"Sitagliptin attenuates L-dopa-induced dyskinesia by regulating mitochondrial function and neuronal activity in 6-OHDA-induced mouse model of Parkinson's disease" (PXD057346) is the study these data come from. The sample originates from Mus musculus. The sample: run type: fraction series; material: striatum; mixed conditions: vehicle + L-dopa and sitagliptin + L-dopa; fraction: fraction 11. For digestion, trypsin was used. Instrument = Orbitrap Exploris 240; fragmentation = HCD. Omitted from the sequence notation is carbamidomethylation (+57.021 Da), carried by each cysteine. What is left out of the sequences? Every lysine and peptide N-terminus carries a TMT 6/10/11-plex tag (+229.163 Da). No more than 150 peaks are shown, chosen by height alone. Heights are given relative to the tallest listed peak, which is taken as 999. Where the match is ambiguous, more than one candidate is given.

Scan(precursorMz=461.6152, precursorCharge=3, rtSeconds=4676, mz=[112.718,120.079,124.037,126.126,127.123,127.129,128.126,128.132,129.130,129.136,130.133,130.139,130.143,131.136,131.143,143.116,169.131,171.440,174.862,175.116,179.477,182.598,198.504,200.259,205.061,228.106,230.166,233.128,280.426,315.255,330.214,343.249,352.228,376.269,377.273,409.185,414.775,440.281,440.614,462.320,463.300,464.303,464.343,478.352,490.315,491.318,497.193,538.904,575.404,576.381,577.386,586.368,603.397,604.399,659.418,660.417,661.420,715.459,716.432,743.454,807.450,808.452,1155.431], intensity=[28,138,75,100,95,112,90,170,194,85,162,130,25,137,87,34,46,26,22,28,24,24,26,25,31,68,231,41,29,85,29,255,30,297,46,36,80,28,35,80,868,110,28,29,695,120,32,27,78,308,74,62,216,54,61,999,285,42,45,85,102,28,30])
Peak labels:
y1+ +K	376.269
y2+ +S	463.300
y3+ +I	576.381
b1+ +L	343.249
b2+ +F	490.315
b3+ +I	603.397
b4+ +G	660.417
b5+ +M[+15.9949]	807.450
y4-CH4SO+	659.418
b5-CH4SO+	743.454
a1+	315.255
a3+	575.404
p-CH4SO+++	440.281
internal GM[+15.9949]	205.061
Imm-F	120.079
intact tag	230.166
reporter	126.126
reporter	127.123
reporter	127.129
reporter	128.126
reporter	128.132
reporter	129.130
reporter	129.136
reporter	130.133
reporter	130.139
reporter	130.143
reporter	131.136
reporter	131.143
y1+ M+1	377.273
p-CH4SO+++ M+1	440.614
y2+ M+1	464.303
b2+ M+1	491.318
y3+ M+1	577.386
b3+ M+1	604.399
b4+ M+1	661.420
b5+ M+1	808.452
Match: LFIGM[+15.9949]ISK
Est. probability: 0.99
Formula: C59[13C]8H113N11[15N]2O15S
Monoisotopic mass: 1381.8409 Da
Mass error: -12.4 ppm
Share of listed intensity explained: 86%
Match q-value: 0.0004
Protein match: CUGBP Elav-like family member 1 (Celf1, P28659)
Protein positions: 110-117
Organism: Mus musculus
Order not fixed by the main ion series: none